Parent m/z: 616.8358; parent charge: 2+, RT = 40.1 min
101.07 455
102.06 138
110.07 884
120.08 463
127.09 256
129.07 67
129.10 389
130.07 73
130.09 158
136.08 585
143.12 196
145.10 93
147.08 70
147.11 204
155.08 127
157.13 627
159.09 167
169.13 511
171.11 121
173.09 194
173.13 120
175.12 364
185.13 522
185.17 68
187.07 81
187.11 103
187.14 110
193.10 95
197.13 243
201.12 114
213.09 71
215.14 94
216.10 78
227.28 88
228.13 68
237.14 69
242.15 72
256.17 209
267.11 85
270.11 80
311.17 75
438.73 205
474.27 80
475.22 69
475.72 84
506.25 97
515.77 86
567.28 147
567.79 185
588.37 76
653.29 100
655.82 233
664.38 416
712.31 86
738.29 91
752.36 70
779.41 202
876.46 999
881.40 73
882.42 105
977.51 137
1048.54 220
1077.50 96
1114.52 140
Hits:
#1 ALATPDGTFALR 99%
PTMs: none
Molecular formula: C55H89N15O17
Theoretical neutral mass: 1231.6561 Da
Mass error: +0.8 ppm
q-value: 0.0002
Peaks accounted for: 120.08 imm F, 157.13 a2+, 175.12 y1+, 185.13 b2+, 256.17 b3+, 270.11 int PDG, 438.73 y8++, 515.77 y10-H2O++, 664.38 y6+, 779.41 y7+, 876.46 y8+, 977.51 y9+, 1048.54 y10+

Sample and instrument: The sample was digested using trypsin. Ion dissociation was performed by HCD.